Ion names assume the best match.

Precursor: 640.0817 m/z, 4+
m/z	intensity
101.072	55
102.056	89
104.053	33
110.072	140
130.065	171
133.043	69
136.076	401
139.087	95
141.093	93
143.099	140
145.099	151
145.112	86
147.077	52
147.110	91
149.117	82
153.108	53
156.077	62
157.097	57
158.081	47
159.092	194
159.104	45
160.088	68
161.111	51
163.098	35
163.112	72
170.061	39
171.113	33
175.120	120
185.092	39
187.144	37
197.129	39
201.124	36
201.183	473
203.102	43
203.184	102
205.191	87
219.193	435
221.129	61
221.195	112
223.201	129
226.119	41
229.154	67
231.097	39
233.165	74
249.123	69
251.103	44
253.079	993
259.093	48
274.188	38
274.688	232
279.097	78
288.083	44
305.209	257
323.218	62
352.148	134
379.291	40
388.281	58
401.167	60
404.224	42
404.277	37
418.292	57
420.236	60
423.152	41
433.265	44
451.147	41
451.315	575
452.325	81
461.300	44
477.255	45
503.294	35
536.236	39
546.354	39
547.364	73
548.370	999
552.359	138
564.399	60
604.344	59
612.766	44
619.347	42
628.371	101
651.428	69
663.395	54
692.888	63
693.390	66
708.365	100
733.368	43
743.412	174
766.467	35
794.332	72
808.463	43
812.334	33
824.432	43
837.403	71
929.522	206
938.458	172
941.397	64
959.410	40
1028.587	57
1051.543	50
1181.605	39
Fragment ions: 102.056 E immonium | 133.043 C(cam) immonium | 136.076 Y immonium | 171.113 b2 | 274.688 y2²⁺ | 288.083 internal-GDD | 401.167 b4 | 451.147 internal-GDDY | 451.315 y1 | 548.370 y2 | 628.371 y5²⁺ | 663.395 y3 | 692.888 y6²⁺ | 693.390 y6²⁺ M+1 | 708.365 internal-C[Carbamidomethyl]K[iTRAQ8plex]D | 743.412 y7²⁺ | 794.332 b7-H2O | 812.334 b7 | 837.403 internal-EC[Carbamidomethyl]K[iTRAQ8plex]D | 941.397 b8-H2O | 959.410 b8
Call: IGDDYFTFITEC[Carbamidomethyl]K[iTRAQ8plex]DPK[iTRAQ8plex]
Reliability: 99%
Also possible: none
Chemical formula: C102[13C]14H177N25[15N]2O35S | Error: -2.1 ppm | Intensity explained: 31% | Cleavages seen: 10 of 15 | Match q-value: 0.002 | Protein's organism: Penaeus vannamei

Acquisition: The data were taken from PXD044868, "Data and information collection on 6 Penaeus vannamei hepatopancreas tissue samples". In terms of species, the sample is from Penaeus vannamei. Sample details: material: hepatopancreas; treatment: white spot syndrome virus infection; time: 12 h post infection. The digestion used trypsin. For these measurements the instrument was Q Exactive HF.